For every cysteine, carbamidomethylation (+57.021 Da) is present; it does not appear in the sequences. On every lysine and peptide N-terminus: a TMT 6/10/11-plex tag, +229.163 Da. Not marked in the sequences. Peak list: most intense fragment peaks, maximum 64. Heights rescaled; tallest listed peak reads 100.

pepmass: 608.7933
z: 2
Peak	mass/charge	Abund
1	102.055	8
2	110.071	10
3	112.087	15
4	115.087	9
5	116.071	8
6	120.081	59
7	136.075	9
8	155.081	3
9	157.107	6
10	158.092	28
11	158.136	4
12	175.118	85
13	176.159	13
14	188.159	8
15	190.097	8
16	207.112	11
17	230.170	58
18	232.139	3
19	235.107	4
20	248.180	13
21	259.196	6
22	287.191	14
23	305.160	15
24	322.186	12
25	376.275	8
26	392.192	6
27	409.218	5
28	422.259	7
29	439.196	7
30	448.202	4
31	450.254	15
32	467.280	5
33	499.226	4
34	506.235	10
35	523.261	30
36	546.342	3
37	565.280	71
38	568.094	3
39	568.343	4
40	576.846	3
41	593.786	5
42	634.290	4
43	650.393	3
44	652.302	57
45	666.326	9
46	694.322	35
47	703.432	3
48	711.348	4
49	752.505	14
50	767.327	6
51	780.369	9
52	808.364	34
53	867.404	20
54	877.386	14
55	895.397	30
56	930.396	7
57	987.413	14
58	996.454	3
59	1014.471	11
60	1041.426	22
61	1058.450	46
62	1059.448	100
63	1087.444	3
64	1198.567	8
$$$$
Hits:
1. GYDENSFR 0.99
Calculated mass: 1215.5723 Da
Explained intensity: 66%
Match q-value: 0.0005
From protein: AAA+ ATPase domain-containing protein (NEMVEDRAFT_v1g245829, A7SK91)
Neutral mass: 1215.572 Da
Stretches of unproven order: none
Peak annotations: y1 at 175.118; y2 at 322.186; y3 at 409.218; y4 at 523.261; y5 at 652.302; y6 at 767.327; y7 at 930.396; b1 at 287.191; b2 at 450.254; b3 at 565.280; b4 at 694.322; b5 at 808.364; b6 at 895.397; y1-H2O at 157.107; y1-NH3 at 158.092; y2-NH3 at 305.160; y3-NH3 at 392.192; y4-NH3 at 506.235; y5-H2O at 634.290; b6-H2O at 877.386; a1 at 259.196; a2 at 422.259; a4 at 666.326; a5 at 780.369; a6 at 867.404; int SF-CO at 207.112; int SF at 235.107; immonium E at 102.055; immonium R-NH3 at 112.087; immonium F at 120.081; immonium Y at 136.075; cleaved tag at 230.170

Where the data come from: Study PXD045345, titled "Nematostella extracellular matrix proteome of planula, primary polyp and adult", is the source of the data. The specimen is from Nematostella vectensis. Experimental condition: material: decellularized mesoglea (extracellular matrix). Proteolysis: trypsin. Tandem mass spectra were obtained on Q Exactive.